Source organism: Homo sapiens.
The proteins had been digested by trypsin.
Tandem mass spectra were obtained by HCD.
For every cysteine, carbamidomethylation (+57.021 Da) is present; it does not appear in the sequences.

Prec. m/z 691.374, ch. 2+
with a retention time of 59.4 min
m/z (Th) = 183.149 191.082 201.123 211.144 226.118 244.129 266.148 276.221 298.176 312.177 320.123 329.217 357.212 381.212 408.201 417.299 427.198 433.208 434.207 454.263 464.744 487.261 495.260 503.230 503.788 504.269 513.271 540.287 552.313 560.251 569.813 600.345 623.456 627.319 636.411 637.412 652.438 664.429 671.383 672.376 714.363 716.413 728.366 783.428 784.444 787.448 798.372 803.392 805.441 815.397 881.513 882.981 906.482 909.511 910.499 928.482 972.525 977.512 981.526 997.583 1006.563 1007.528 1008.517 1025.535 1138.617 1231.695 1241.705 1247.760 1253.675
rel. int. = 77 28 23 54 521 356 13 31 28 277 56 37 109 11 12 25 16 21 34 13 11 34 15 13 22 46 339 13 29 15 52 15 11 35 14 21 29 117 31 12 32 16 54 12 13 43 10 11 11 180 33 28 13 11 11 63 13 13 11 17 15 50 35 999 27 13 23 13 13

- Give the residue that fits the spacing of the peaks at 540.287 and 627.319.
  A residue mass of 87.032, that of serine (S), matches the observed gap of 87.032.

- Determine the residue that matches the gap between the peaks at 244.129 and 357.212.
  For a gap of 113.083, the match is leucine or isoleucine (L/I), with residue mass 113.084.

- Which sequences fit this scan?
  (carb)-SLLPLSTSLDHR
Estimated confidence: high, 99%

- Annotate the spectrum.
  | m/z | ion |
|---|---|
| 312.177 | y2 +HR |
| 540.287 | y4 +LD |
| 627.319 | y5 +S |
| 728.366 | y6 +T |
| 815.397 | y7 +S |
| 408.201 | y7^2 |
| 928.482 | y8 +L |
| 464.744 | y8^2 |
| 1025.535 | y9 +P |
| 513.271 | y9^2 |
| 1138.617 | y10 +L |
| 569.813 | y10^2 |
| 244.129 | b2 +(carb)-SL |
| 357.212 | b3 +L |
| 454.263 | b4 +P |
| 798.372 | y7-17 |
| 1007.528 | y9-18 |
| 1008.517 | y9-17 |
| 504.269 | y9-18^2 |
| 226.118 | b2-18 |
| 329.217 | a3 |
| 183.149 | internal LP-28 |
| 201.123 | internal LS |
| 211.144 | internal LP |
| 298.176 | internal PLS |